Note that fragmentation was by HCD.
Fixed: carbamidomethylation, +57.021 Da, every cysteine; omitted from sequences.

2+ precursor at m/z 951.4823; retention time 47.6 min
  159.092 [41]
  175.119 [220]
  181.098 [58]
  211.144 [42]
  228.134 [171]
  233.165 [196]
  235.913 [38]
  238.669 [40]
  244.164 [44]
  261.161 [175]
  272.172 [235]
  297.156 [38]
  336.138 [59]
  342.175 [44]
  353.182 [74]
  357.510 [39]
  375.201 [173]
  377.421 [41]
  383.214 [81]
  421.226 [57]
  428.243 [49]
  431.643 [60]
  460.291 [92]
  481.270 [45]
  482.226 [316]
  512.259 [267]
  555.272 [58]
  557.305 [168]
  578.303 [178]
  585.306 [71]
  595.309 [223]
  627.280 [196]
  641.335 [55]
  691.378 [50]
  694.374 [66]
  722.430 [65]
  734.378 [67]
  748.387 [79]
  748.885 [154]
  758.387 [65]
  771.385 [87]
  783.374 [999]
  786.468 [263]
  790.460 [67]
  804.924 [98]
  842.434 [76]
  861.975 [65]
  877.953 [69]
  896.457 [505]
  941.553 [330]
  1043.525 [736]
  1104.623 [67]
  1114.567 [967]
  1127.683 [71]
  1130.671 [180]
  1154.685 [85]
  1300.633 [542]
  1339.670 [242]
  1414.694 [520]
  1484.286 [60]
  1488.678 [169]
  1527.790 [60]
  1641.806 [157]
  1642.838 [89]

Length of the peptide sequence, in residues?
Residue count: 17.

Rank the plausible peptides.
FLGGLNWAFIGVDEAHR
Estimated confidence: firm, 99%

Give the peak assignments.
imm(W) = 159.092 | y1 = 175.119 | LN internal = 228.134 | a2 = 233.165 | b2 = 261.161 | GGLN internal = 342.175 | b4 = 375.201 | y3 = 383.214 | y4 = 512.259 | b6-NH3 = 585.306 | y5 = 627.280 | b7-NH3 = 771.385 | y7 = 783.374 | b8-NH3 = 842.434 | y16(2+) = 877.953 | y8 = 896.457 | y9 = 1043.525 | y10 = 1114.567 | y11 = 1300.633 | y12 = 1414.694 | y13 = 1527.790 | y15 = 1641.806

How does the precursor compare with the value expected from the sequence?
Calculated m/z: 951.4865; error: -4.4 ppm.